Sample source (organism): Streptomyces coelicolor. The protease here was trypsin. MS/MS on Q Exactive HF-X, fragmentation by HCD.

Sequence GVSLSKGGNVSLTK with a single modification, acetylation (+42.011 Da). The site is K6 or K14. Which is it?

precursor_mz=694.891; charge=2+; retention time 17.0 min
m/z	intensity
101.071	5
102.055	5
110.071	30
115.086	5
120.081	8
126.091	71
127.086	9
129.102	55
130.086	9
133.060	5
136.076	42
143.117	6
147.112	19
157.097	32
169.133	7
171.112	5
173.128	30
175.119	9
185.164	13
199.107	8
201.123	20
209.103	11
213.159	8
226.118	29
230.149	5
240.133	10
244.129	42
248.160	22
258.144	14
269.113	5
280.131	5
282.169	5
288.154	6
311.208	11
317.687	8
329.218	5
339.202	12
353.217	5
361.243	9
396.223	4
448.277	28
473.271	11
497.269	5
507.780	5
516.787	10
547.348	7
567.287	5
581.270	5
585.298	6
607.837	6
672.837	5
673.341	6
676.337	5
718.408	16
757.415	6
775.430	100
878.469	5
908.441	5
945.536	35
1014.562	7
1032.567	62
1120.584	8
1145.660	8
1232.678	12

The site of modification is K6; the peptide is GVSLSK(+42.01)GGNVSLTK. The modification must be on K6, not on K14, to fit y2 at 248.160, y4 at 448.277 and y8 at 775.430.

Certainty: very high
Peak assignments:
| m/z | ion |
|---|---|
| 147.11 | y1 |
| 248.16 | y2 |
| 361.24 | y3 |
| 448.28 | y4 |
| 547.35 | y5 |
| 718.41 | y7 |
| 775.43 | y8 |
| 945.54 | y9 |
| 473.27 | y9(2+) |
| 1032.57 | y10 |
| 516.79 | y10(2+) |
| 1145.66 | y11 |
| 1232.68 | y12 |
| 157.10 | b2 |
| 244.13 | b3 |
| 130.09 | y1-NH3 |
| 230.15 | y2-H2O |
| 757.42 | y8-H2O |
| 1014.56 | y10-H2O |
| 507.78 | y10-H2O(2+) |
| 607.84 | y12-H2O(2+) |
| 226.12 | b3-H2O |
| 339.20 | b4-H2O |
| 129.10 | a2 |
| 173.13 | internal-SL-CO |
| 201.12 | internal-SL |
| 240.13 | internal-SK(+42.01)-H2O |
| 258.14 | internal-SK(+42.01) |
| 288.15 | internal-SLS |
| 126.09 | imm(K(ac)-NH3) |
| 143.12 | imm(K(ac)) |